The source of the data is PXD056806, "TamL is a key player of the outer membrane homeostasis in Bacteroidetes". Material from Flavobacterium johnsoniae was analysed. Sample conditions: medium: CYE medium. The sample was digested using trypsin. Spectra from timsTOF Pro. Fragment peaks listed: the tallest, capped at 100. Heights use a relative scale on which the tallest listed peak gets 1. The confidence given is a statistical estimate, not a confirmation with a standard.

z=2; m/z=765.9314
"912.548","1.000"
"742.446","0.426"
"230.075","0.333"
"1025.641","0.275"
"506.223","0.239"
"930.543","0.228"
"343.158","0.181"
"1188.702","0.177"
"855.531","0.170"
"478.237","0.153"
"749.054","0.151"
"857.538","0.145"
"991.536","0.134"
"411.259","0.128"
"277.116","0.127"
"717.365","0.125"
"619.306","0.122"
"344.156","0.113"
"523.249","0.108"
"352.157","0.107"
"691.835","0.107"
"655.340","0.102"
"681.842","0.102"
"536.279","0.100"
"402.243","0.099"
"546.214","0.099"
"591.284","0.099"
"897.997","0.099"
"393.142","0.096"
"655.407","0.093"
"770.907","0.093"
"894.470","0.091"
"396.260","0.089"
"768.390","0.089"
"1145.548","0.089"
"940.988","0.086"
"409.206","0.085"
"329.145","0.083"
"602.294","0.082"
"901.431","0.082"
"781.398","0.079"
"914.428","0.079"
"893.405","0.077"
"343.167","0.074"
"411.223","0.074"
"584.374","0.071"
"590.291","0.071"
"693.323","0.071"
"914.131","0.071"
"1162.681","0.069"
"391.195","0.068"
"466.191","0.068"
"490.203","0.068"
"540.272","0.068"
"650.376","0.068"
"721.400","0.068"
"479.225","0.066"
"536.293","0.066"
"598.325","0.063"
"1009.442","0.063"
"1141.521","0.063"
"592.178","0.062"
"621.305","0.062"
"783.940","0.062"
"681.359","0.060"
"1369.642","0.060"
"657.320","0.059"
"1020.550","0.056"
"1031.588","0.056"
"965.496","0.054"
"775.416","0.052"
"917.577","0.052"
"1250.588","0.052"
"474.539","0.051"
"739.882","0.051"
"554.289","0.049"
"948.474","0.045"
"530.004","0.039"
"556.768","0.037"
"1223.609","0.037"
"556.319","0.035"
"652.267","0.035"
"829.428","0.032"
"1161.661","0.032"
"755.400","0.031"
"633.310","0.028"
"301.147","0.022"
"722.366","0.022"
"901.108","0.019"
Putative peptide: DNLYIGLSAPNLLK [confident, 99%]
Modified residues: none
Molecular formula: C70H115N17O21
Monoisotopic mass: 1529.8453 Da
Precursor mass error: +1.9 ppm
Matched intensity: 36%
Cleavages seen: 8 of 13
Taxon: Flavobacterium johnsoniae
Fragment assignments: 230.075 is b2 | 343.158 is b3 | 391.195 is NLY internal | 506.223 is b4 | 584.374 is y5 | 602.294 is b5-NH3 | 619.306 is b5 | 655.407 is y6 | 742.446 is y7 | 855.531 is y8 | 912.548 is y9 | 1025.641 is y10 | 1188.702 is y11